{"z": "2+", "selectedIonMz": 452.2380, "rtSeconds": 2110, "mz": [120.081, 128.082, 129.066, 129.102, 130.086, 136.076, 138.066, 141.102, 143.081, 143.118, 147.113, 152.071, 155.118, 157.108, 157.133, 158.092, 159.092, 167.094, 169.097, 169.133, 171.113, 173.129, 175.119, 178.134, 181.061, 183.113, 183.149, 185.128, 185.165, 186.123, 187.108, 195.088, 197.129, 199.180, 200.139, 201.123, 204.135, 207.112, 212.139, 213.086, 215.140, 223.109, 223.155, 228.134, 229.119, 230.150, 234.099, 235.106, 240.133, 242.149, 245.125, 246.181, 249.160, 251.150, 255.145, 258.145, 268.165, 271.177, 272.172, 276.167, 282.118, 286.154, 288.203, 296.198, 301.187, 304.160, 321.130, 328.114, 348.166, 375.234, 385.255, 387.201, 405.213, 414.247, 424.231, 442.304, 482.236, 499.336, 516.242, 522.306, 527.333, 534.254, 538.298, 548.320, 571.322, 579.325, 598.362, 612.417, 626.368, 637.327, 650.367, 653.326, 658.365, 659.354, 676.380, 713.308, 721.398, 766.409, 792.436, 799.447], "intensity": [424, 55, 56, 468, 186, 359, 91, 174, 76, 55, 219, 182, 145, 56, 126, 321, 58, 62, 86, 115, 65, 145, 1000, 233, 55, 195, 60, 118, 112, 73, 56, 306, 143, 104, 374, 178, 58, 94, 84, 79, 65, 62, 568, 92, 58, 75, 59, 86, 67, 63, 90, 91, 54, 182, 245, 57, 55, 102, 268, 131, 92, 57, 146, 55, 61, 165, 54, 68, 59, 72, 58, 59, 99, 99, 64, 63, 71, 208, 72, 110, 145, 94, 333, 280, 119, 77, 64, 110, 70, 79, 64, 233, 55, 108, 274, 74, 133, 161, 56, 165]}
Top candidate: HLSEVYR
Confidence in the match: low
Fragment annotation: 136.076 -> imm(Y) | 157.108 -> y1-H2O | 158.092 -> y1-NH3 | 175.119 -> y1 | 223.155 -> a2 | 251.150 -> b2 | 653.326 -> y5 | 766.409 -> y6

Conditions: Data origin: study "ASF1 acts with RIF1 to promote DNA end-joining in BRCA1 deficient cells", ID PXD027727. Organism(s): Homo sapiens. Recorded for this sample: strain: HEK293T; material: cells; genotype: overexpression of SFB-tagged ASF1B; treatment: bait: SFB-ASF1B; extract: tandem affinity purification. Peptides were produced with trypsin as the protease. Acquired on Q Exactive HF with HCD.